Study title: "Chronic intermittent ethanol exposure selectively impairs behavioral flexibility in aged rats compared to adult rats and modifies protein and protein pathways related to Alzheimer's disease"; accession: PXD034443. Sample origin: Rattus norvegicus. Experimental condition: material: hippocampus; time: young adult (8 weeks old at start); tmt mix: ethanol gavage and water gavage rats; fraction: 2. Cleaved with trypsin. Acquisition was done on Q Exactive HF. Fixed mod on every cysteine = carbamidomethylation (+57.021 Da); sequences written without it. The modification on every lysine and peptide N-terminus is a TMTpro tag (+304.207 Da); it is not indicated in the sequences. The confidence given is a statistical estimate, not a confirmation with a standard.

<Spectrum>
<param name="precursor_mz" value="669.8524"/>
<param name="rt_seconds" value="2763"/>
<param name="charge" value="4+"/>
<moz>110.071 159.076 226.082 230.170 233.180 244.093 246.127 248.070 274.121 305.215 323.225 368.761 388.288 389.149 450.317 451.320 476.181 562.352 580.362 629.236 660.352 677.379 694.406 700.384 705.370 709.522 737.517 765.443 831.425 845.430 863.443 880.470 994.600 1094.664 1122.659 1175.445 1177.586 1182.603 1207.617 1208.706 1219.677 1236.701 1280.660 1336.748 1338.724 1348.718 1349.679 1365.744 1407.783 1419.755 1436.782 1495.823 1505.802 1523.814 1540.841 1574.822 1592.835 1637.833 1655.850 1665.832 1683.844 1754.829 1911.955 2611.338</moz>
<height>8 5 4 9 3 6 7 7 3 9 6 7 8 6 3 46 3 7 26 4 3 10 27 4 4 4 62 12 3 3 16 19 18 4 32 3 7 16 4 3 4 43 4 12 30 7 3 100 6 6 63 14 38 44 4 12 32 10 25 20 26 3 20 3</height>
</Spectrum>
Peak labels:
* 451.320 = y1 +K
* 580.362 = y2 +E
* 694.406 = y3 +N
* 765.443 = y4 +A
* 880.470 = y5 +D
* 737.517 = b1 +K
* 994.600 = b3 +PC
* 1122.659 = b4 +Q
* 1236.701 = b5 +N
* 1365.744 = b6 +E
* 1436.782 = b7 +A
* 1523.814 = b8 +S
* 1683.844 = b9 +C
* 1911.955 = b11 +ID
* 562.352 = y2-H2O
* 677.379 = y3-NH3
* 863.443 = y5-NH3
* 1219.677 = b5-NH3
* 1348.718 = b6-NH3
* 1419.755 = b7-NH3
* 1505.802 = b8-H2O
* 1665.832 = b9-H2O
* 709.522 = a1
* 1094.664 = a4
* 1208.706 = a5
* 1495.823 = a8
* 1655.850 = a9
* 159.076 = internal-AS
* 226.082 = internal-NE-H2O
* 244.093 = internal-NE
* 246.127 = internal-CI-CO
* 248.070 = internal-SC
* 274.121 = internal-CI
* 389.149 = internal-CID
* 476.181 = internal-SCID
* 629.236 = internal-PCQNE
* 305.215 = cleaved tag
Best match: KPCQNEASCIDANEK
How sure: 99%
Also possible: none in contention
Modifications: only the fixed ones; Mass error: -0.9 ppm; Share of listed intensity explained: 78%; From protein: Delta and Notch-like epidermal growth factor-related receptor (Dner, A0A1W2Q656); Position in protein: 365-379; Observed mass: 2675.380 Da